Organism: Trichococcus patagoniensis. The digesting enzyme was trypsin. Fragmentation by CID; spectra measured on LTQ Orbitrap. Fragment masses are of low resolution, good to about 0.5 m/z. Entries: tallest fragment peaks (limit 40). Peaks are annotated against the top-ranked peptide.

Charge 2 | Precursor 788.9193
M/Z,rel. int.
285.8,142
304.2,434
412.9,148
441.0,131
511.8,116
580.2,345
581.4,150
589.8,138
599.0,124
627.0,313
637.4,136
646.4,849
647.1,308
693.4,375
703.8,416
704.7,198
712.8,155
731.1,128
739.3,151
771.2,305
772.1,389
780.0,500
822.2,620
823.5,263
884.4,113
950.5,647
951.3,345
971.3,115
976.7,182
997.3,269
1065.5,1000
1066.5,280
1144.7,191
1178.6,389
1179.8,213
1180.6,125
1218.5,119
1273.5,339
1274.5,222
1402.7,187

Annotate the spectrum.
y2 at 304.2, y4 at 580.2, y5 at 693.4, y6 at 822.2, y7 at 950.5, y8 at 1065.5, y9 at 1178.6, y9 2+ at 589.8, y10 2+ at 646.4, y11 2+ at 703.8, y12 2+ at 739.3, b8 at 884.4, b9 at 997.3, b10 at 1144.7, b11 at 1273.5, b12 at 1402.7, b11 2+ or y10-H2O 2+ at 637.4, precursor-H2O 2+ at 780.0, y7 isotope at 951.3, y8 isotope at 1066.5, b11 isotope at 1274.5

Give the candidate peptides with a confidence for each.
VADLLDKEIFEER (firm, 99%)